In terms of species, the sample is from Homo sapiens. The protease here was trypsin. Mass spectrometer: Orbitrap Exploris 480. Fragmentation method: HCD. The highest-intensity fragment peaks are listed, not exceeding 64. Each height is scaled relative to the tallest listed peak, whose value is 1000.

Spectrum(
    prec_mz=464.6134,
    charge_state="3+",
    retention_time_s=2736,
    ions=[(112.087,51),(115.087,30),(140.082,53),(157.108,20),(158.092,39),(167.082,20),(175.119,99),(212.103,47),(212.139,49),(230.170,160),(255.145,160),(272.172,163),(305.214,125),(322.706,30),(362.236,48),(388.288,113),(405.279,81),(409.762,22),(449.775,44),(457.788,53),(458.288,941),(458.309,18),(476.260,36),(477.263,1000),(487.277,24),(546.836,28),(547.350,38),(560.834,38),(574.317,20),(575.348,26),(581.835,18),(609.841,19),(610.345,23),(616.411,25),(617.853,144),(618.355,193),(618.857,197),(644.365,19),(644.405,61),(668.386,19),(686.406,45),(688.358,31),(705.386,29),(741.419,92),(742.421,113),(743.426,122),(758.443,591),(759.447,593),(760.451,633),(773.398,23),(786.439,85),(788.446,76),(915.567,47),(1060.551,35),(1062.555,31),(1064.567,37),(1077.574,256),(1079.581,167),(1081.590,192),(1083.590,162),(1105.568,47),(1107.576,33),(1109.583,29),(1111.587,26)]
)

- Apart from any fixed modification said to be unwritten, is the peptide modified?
  Yes, specifically a TMTpro tag on the N-terminus and a TMTpro tag on K5.

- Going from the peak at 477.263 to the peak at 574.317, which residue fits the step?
  They sit 97.054 apart, and that matches proline (P) (residue mass 97.053).

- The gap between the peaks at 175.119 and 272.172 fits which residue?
  The observed gap, 97.053, agrees with the residue mass of proline (P), 97.053.

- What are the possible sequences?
  1) (tmtpro)-GDPNK(tmtpro)PR: secure, 99%

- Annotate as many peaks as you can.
  112.087 -> imm R-NH3; 157.108 -> y1-H2O; 158.092 -> y1-NH3; 175.119 -> y1; 255.145 -> y2-NH3; 272.172 -> y2; 305.214 -> cleaved tag; 362.236 -> b1; 409.762 -> y4(2+); 449.775 -> y5-NH3(2+); 458.288 -> y5(2+); 477.263 -> b2; 560.834 -> b5(2+); 574.317 -> b3; 644.405 -> int. PNK(tmtpro); 688.358 -> b4; 915.567 -> y5